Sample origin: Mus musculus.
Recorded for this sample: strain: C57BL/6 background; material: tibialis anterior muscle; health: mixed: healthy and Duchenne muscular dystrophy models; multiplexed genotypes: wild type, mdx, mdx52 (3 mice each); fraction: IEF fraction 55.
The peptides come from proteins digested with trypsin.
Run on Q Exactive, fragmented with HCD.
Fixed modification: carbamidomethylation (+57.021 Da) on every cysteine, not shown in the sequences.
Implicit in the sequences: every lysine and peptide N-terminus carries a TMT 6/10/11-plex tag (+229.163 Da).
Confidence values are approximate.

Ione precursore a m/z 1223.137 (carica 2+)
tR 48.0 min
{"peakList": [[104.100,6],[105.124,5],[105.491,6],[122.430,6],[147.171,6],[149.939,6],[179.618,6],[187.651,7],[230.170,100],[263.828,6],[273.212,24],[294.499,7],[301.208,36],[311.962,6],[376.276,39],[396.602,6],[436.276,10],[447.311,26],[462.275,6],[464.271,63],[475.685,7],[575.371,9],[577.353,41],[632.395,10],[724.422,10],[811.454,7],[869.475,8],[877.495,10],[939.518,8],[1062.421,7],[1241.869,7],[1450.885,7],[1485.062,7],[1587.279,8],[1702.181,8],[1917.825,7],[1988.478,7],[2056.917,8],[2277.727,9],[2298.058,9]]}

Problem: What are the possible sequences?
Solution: AYLFSGAQTAEAEASSGGAAK
Estimated probability: 0.99
Other contenders: none close

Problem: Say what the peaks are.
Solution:
230.170  whole tag
273.212  a1+
301.208  b1+
376.276  y1+
436.276  a2+
447.311  y2+
464.271  b2+
575.371  y4+
577.353  b3+
632.395  y5+
724.422  b4+
811.454  b5+
877.495  y8+
939.518  b7+

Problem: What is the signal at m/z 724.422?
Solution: The ion at m/z 724.422 is b4+, corresponding to the first 4 residues (AYLF), charge 1+.

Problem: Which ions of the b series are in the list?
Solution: b1, b2, b3, b4, b5 and b7.

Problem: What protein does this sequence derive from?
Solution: Myosin-2 (Myh2, G3UW82), residues 621 to 641.